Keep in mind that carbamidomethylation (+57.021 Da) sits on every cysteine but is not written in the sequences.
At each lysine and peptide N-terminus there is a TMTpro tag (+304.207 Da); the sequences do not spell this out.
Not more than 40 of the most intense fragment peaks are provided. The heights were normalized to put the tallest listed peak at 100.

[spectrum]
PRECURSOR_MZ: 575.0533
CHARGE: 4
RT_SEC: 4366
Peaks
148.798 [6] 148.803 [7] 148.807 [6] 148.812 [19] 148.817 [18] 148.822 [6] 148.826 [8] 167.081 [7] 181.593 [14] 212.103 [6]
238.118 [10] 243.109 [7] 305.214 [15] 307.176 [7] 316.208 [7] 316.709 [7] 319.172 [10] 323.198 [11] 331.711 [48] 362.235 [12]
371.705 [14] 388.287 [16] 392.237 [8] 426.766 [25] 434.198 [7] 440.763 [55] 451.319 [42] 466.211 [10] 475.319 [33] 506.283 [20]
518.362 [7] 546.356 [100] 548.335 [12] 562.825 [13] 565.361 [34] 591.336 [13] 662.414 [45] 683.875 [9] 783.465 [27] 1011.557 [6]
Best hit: GIAPAS[Phospho]PMLGNAGNPNK, probability 99%
Monoisotopic mass: 2296.1896 Da
Error: -2.4 ppm
Cleavages seen: 6 of 16
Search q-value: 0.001
From protein: MAP/microtubule affinity-regulating kinase 3 (Mark3, Q03141)
Location: 464-480
Annotation:
212.103  int(NP)
243.109  int(GNA)
305.214  whole tag
323.198  y3-NH3^2+
331.711  y3^2+
362.235  b1
451.319  y1
475.319  b2
518.362  a3
546.356  b3
548.335  y2-NH3
565.361  y2
662.414  y3
783.465  b6-H3PO4
1011.557  b8-H3PO4

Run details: Sample origin: Mus musculus. Recorded for this sample: strain: Collaborative Cross strains (mixed in multiplex); material: heart; treatment: fasted 6 hours; extract: Fe-NTA phosphopeptide enrichment; multiplexed samples: male and female mice of 58 Collaborative Cross strains plus pooled reference. Protease used: trypsin. The technique used to fragment the peptides was HCD.